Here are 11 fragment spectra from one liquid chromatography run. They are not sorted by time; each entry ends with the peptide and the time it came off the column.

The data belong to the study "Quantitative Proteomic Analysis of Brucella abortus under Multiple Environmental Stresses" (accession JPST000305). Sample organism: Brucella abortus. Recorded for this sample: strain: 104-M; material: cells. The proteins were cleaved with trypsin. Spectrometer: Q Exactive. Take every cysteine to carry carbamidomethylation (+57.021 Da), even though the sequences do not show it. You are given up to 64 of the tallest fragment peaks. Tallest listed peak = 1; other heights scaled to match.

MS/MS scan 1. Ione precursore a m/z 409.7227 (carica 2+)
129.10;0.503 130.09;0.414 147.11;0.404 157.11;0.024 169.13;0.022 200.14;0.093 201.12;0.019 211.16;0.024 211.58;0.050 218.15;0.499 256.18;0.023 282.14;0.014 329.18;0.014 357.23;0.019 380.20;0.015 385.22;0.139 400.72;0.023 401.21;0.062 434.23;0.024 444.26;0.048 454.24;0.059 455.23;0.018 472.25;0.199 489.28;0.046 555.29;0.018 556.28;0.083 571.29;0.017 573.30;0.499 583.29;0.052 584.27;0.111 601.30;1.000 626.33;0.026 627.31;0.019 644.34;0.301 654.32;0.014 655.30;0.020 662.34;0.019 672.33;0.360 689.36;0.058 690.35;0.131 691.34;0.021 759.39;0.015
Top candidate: RVESEAK
ID confidence: 99%
Other candidates: none in contention
Labelled peaks: b5 (601.30), y1-H2O (129.10), y2 (218.15), a5 (573.30), y1-NH3 (130.09), y1 (147.11), b6 (672.33), a6 (644.34), b4 (472.25), b3 (385.22), b5-NH3 (584.27), y2-H2O (200.14), prec-NH3²⁺ (401.21), b4-H2O (454.24), b5-H2O (583.29), a4 (444.26), y4 (434.23), prec-H2O²⁺ (400.72), b2 (256.18), b6-NH3 (655.30), a3 (357.23), y6 (662.34), y2-NH3 (201.12), b4-NH3 (455.23), b6-H2O (654.32), y3-H2O (329.18)
Retention time: 12.9 min

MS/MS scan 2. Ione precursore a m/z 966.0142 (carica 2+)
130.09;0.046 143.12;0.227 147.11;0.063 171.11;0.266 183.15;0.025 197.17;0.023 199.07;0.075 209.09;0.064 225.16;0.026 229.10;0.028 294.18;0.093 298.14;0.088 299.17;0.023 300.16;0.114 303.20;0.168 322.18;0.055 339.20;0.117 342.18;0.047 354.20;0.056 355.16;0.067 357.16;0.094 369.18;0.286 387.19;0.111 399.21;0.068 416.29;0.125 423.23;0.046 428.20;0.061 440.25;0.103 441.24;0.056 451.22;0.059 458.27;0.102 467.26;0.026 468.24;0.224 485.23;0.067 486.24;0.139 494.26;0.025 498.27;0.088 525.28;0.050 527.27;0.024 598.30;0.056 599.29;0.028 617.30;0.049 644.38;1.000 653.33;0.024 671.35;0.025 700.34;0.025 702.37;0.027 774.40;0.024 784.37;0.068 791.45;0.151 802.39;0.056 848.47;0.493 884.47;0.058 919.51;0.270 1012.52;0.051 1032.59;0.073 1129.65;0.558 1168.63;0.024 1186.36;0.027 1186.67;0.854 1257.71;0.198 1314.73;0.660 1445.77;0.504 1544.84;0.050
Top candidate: GIESVMGAGPLAGFPMLGVK
ID confidence: 99%
Other candidates: none in contention
Labelled peaks: y6 (644.38), y12 (1186.67), y14 (1314.73), y11 (1129.65), y15 (1445.77), y8 (848.47), b4-H2O (369.18), y9 (919.51), b2 (171.11), a2 (143.12), b5-H2O (468.24), y13 (1257.71), y3 (303.20), y7 (791.45), y4 (416.29), int. AGPL (339.20), b3 (300.16), b4 (387.19), int. PMLGV (498.27), y10 (1032.59), b9-H2O (784.37), int. PMLG (399.21), y1 (147.11), b11 (1012.52), y16 (1544.84), b6 (617.30), int. PML (342.18), y1-NH3 (130.09), int. PM (229.10), b6-H2O (599.29)
Retention time: 76.6 min

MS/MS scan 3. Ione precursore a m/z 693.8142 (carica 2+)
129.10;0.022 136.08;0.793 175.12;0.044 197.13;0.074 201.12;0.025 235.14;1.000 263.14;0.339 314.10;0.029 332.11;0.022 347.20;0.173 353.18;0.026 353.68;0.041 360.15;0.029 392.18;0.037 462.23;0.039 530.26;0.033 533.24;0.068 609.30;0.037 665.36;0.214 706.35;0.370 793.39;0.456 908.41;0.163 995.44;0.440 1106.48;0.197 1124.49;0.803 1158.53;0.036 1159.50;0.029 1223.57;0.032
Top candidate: YVESDSPFDTAR
ID confidence: 99%
Other candidates: none in contention
Labelled peaks: a2 (235.14), y10 (1124.49), immonium Y (136.08), y7 (793.39), y9 (995.44), y6 (706.35), b2 (263.14), y10-H2O (1106.48), y3 (347.20), y8 (908.41), y1 (175.12), y6²⁺ (353.68), y4 (462.23), b3 (392.18), y5 (609.30), y11 (1223.57), int. ESD-H2O (314.10), int. PFD (360.15), int. ESD (332.11)
Retention time: 38.8 min

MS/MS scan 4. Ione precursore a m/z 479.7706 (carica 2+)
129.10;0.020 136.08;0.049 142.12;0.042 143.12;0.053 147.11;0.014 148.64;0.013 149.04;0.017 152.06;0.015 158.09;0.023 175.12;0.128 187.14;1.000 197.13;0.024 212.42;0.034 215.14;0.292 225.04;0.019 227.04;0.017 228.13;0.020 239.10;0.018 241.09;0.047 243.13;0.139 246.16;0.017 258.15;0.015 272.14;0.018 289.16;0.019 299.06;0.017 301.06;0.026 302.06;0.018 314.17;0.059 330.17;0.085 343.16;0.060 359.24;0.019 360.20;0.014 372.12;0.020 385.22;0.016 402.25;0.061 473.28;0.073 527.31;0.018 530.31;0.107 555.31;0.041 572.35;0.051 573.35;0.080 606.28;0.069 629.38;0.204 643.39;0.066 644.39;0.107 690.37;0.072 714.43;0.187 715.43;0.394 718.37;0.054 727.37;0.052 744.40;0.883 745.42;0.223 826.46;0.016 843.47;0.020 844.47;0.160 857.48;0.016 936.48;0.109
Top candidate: TIDVQINR
ID confidence: 99%
Other candidates: none in contention
Labelled peaks: a2 (187.14), y6 (744.40), b2 (215.14), y5 (629.38), y1 (175.12), y4 (530.31), b3 (330.17), y3 (402.25), int. DVQ (343.16), y6-NH3 (727.37), b2-H2O (197.13), y1-NH3 (158.09), int. VQ (228.13), y2 (289.16), y2-NH3 (272.14), y7 (857.48), y3-NH3 (385.22)
Apparently also in the isolation window: IEAAVLNAR [z=2] - b2 (243.13), y2 (246.16), b3 (314.17), y3 (360.20), y4 (473.28), y5 (572.35), y6 (643.39), y7 (714.43), y8 (843.47)
Retention time: 33.9 min

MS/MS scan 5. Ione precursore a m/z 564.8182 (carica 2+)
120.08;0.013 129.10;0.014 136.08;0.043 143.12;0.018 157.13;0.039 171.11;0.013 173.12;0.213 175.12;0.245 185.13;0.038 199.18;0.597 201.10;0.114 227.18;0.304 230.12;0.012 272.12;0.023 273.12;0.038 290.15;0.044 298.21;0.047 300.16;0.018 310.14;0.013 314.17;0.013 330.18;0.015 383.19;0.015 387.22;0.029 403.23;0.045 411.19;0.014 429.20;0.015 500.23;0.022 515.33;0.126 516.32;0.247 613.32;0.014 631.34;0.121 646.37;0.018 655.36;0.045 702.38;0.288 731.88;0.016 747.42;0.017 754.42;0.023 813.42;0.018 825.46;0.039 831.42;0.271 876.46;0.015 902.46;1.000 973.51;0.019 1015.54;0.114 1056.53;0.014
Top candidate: LLAEADLIDR
ID confidence: 99%
Other candidates: none in contention
Labelled peaks: y8 (902.46), a2 (199.18), b2 (227.18), y6 (702.38), y7 (831.42), y4 (516.32), y1 (175.12), y5 (631.34), y9 (1015.54), b3 (298.21), y3 (403.23), y2 (290.15), int. LA-CO (157.13), y2-NH3 (273.12), int. LA (185.13), int. AEA (272.12), int. ADL (300.16), int. EADL (429.20), b6 (613.32), int. LAE (314.17)
Retention time: 49.9 min

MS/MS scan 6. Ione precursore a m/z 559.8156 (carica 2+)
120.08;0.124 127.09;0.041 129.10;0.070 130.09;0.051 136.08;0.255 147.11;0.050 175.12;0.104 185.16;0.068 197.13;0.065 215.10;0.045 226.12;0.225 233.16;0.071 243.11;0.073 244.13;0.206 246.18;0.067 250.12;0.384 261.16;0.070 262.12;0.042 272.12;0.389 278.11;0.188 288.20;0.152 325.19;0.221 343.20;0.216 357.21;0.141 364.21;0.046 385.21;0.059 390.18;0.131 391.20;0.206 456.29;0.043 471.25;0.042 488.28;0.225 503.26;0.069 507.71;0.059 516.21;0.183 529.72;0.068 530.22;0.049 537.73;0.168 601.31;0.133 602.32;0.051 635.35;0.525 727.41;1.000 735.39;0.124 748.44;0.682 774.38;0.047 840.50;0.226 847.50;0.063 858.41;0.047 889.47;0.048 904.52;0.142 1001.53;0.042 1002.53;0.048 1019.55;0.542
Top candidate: VDGVIFNQVK
ID confidence: 99%
Other candidates: none in contention
Labelled peaks: y6 (748.44), y9 (1019.55), y5 (635.35), b3 (272.12), y4 (488.28), a3 (244.13), y8 (904.52), y3-NH3 (357.21), int. FNQ (390.18), immonium F (120.08), int. NQ (243.11), int. IF-CO (233.16), y1-H2O (129.10), int. IF (261.16), int. IFNQ (503.26), y2 (246.18), y7 (847.50), int. DGVI (385.21), y1-NH3 (130.09), y1 (147.11), y9-NH3 (1002.53), b2 (215.10), y4-NH3 (471.25), int. FN (262.12)
Retention time: 44.7 min

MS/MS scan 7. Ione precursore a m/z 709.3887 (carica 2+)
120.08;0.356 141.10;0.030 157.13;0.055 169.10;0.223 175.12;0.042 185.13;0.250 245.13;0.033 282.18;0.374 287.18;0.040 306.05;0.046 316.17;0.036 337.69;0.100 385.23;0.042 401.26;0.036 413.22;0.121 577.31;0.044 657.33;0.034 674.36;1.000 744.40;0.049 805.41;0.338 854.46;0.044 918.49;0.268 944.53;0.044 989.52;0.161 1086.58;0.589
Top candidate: IAFPALMPPFSAR
ID confidence: 99%
Other candidates: none in contention
Labelled peaks: y6 (674.36), y10 (1086.58), int. PAL (282.18), immonium F (120.08), y7 (805.41), y8 (918.49), b2 (185.13), int. PA (169.10), y9 (989.52), int. PALM (413.22), y6²⁺ (337.69), a2 (157.13), b7 (744.40), y5 (577.31), y1 (175.12), y3-NH3 (316.17), y6-NH3 (657.33), int. FP (245.13), int. PA-CO (141.10)
Retention time: 71.8 min

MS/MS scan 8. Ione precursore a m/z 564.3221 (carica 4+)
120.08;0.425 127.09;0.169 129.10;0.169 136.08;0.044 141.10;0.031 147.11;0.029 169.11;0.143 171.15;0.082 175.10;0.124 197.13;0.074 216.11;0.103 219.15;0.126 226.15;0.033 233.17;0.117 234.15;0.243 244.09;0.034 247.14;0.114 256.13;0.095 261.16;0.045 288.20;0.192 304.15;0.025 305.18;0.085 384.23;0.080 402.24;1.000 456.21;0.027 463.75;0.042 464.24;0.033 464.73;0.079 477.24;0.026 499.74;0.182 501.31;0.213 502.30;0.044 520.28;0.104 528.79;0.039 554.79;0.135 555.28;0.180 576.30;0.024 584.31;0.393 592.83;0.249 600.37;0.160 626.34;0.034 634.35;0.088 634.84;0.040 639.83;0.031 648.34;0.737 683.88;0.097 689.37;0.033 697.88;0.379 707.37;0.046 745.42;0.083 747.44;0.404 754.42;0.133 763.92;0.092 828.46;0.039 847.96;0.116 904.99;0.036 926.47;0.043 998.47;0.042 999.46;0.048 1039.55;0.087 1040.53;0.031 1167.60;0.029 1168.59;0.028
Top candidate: KPVATEYHLQQVIFVVPASK
ID confidence: 99%
Other candidates: none in contention
Labelled peaks: y4 (402.24), b11²⁺ (648.34), immonium F (120.08), y7 (747.44), b10²⁺ (584.31), b12²⁺ (697.88), y2 (234.15), y5 (501.31), y1-H2O (129.10), y6 (600.37), b13²⁺ (754.42), int. FV-CO (219.15), int. IF-CO (233.17), int. FV (247.14), b9²⁺ (520.28), int. PAS (256.13), b9 (1039.55), y3 (305.18), b13-H2O²⁺ (745.42), y4-H2O (384.23), int. PV (197.13), int. IF (261.16), immonium Y (136.08), b8 (926.47), b8²⁺ (463.75), b6 (626.34), b2 (226.15), b12-NH3²⁺ (689.37), b11-NH3²⁺ (639.83), y1 (147.11), b10 (1167.60)
Retention time: 54.8 min

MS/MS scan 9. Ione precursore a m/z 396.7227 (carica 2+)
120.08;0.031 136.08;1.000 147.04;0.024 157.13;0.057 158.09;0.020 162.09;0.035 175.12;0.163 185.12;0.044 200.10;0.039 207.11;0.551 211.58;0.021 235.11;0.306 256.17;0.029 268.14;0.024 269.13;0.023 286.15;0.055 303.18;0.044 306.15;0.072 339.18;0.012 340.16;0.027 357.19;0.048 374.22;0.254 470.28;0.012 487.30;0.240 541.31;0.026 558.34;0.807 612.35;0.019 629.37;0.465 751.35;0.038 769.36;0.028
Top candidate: YAALAQR
ID confidence: 99%
Other candidates: none in contention
Labelled peaks: immonium Y (136.08), y5 (558.34), a2 (207.11), y6 (629.37), b2 (235.11), y3 (374.22), y4 (487.30), y1 (175.12), b3 (306.15), y2-NH3 (286.15), y3-NH3 (357.19), y2 (303.18), int. AQ (200.10), int. AAL (256.17), y5-NH3 (541.31), y1-NH3 (158.09), y6-NH3 (612.35), y4-NH3 (470.28)
Retention time: 20.0 min

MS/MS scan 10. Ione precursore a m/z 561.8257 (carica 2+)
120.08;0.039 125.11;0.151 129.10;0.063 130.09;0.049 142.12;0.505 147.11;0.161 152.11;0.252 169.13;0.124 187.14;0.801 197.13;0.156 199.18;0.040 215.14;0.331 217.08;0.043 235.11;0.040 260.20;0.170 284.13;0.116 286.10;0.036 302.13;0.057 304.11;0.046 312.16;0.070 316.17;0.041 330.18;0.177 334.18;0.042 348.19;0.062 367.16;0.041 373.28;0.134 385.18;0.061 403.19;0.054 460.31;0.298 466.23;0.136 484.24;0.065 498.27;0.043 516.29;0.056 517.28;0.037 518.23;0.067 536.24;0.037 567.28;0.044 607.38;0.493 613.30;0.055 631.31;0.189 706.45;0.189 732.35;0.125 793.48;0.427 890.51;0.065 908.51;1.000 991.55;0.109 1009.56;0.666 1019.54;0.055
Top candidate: LTDSVFSLIK
ID confidence: 99%
Other candidates: none in contention
Labelled peaks: y8 (908.51), a2 (187.14), y9 (1009.56), y5 (607.38), y7 (793.48), b2 (215.14), y4 (460.31), y6 (706.45), int. FSL-H2O (330.18), y2 (260.20), y1 (147.11), b2-H2O (197.13), y3 (373.28), int. DSV-H2O (284.13), y9-H2O (991.55), b3-H2O (312.16), y8-H2O (890.51), y1-H2O (129.10), int. FSL (348.19), int. DSV (302.13), y1-NH3 (130.09), int. TDS (304.11), int. TD (217.08), int. SVF (334.18), int. SVF-H2O (316.17), int. FS (235.11), immonium F (120.08), int. TDS-H2O (286.10)
Retention time: 64.2 min

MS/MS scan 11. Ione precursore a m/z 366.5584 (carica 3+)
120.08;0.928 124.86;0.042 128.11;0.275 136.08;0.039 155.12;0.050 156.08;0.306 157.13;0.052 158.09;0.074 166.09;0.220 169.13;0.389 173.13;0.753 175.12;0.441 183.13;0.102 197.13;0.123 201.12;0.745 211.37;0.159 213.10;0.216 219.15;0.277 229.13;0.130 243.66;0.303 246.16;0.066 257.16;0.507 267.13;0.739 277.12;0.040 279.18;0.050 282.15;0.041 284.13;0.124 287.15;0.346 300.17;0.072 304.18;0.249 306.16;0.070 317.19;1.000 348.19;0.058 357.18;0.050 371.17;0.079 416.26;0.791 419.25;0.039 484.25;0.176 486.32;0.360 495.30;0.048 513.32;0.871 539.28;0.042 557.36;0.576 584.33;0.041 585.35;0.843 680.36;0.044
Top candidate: FRPLAPVAAR
ID confidence: 99%
Other candidates: none in contention
Labelled peaks: y3 (317.19), immonium F (120.08), y5 (513.32), b5 (585.35), y4 (416.26), a5 (557.36), y5²⁺ (257.16), y1 (175.12), int. PV-CO (169.13), b2-NH3 (287.15), b2 (304.18), y2-NH3 (229.13), int. PV (197.13), y1-NH3 (158.09), y3-NH3 (300.17), y2 (246.16)
Retention time: 34.2 min